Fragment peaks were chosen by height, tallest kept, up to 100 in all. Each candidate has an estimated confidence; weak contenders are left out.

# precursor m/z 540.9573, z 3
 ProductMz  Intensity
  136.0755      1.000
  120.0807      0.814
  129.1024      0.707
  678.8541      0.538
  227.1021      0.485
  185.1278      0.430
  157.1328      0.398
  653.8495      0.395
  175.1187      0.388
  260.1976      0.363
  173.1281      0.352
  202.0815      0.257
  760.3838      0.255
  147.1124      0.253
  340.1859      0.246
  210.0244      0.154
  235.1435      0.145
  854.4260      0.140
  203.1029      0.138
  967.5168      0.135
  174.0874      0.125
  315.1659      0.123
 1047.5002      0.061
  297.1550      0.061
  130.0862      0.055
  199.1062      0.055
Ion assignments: y(1) +K at 147.1124, y(2) +L at 260.1976, y(8) at 854.4260, y(9) +L at 967.5168, y(12)(2+) +PEI at 653.8495, b(2) +NS at 202.0815, b(3) +L at 315.1659, y(1)-18 at 129.1024, y(1)-17 at 130.0862, b(3)-18 at 297.1550, a(2) at 174.0874, int LPE at 340.1859
Match: NSLPEILAAHEADLK (confidence 90%)
Mods: none
Formula: C71H117N19O24
Calculated monoisotopic mass: 1619.8519 Da
Precursor mass error: -1.1 ppm
Bonds covered: 6 of 14
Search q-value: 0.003
Organism: Pseudomonas putida
Observed mass: 1619.850 Da
Order not fixed by the main ion series: N1-S2, P4-I6, A8-D13

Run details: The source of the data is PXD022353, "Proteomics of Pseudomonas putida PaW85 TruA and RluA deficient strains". Source organism: Pseudomonas putida KT2440. Digestion: trypsin. Acquisition was done on LTQ Orbitrap XL.